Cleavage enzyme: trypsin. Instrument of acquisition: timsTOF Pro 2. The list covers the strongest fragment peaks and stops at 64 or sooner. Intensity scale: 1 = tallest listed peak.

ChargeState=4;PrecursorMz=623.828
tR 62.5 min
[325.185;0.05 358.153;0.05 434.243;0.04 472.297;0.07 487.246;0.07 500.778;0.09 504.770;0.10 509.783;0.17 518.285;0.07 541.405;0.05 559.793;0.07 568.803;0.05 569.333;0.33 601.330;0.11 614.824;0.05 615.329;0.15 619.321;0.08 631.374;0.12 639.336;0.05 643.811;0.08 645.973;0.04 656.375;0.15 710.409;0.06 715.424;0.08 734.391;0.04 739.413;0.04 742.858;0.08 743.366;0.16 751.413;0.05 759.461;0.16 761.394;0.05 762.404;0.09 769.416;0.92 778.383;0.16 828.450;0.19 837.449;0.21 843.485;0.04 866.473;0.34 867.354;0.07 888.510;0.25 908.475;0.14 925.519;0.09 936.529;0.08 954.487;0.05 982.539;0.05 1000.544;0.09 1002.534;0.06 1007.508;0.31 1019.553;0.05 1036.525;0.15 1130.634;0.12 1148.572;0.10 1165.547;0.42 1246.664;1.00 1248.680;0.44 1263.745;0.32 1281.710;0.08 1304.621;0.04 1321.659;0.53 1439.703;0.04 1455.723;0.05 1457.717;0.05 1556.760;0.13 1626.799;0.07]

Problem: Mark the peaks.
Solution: y7+ at 769.416 | b11+ at 1321.659 | y8+ at 866.473 | y5+ at 569.333 | b13++ at 778.383 | y6+ at 656.375 | b8+ at 1036.525 | b7+ at 908.475 | y10++ at 504.770 | precursor-H2O++++ at 619.321 | b12++ at 742.858 | b14+ at 1626.799 | y4+ at 472.297 | b6+ at 761.394 | y7-H2O+ at 751.413 | y12++ at 614.824 | y6-NH3+ at 639.336 | b11-NH3+ at 1304.621 | y14-NH3+ at 1439.703

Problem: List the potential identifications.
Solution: QLRPEHFQEVGYAAPP(ox)SPPLSR (good)

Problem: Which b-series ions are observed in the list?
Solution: b6, b7, b8, b11, b12, b13 and b14.